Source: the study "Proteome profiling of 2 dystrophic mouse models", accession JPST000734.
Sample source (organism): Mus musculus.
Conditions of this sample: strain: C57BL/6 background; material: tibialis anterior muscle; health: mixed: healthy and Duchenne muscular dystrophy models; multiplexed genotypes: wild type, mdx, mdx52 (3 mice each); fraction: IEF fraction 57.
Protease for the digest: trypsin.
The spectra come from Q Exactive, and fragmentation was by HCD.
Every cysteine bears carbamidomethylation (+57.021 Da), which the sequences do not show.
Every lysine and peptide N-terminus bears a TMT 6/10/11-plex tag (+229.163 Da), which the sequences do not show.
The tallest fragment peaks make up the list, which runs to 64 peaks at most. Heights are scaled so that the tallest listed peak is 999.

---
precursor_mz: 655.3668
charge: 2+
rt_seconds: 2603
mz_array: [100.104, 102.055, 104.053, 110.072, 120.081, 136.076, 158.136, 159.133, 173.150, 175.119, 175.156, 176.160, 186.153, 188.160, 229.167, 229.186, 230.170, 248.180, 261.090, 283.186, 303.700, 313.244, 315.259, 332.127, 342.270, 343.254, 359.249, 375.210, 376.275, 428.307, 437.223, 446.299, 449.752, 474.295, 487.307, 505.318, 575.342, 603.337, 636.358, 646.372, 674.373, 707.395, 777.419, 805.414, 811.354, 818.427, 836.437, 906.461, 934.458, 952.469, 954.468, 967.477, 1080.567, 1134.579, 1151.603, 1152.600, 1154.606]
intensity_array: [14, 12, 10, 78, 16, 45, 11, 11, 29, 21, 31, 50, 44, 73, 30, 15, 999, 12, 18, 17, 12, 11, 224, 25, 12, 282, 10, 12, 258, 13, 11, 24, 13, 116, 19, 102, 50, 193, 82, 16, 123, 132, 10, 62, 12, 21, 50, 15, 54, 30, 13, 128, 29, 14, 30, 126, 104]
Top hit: IMEAMEK (prob. 99%)
Formula: C51[13C]8H102N10[15N]2O16S2
Precursor error: +0.2 ppm
Protein: Peptidyl-prolyl cis-trans isomerase NIMA-interacting 4 (Pin4, Q9CWW6)
Protein positions: 51-57
Peak annotations: immonium E 102.055; immonium M 104.053; cleaved tag 230.170; ME internal 261.090; a1 315.259; MEA internal 332.127; b1 343.254; y1-NH3 359.249; y1 376.275; a2 446.299; b2 474.295; y2-H2O 487.307; y2 505.318; a3 575.342; b3 603.337; y3 636.358; b4 674.373; y4 707.395; a5 777.419; b5 805.414; y5-H2O 818.427; y5 836.437; a6 906.461; b6 934.458; y6 967.477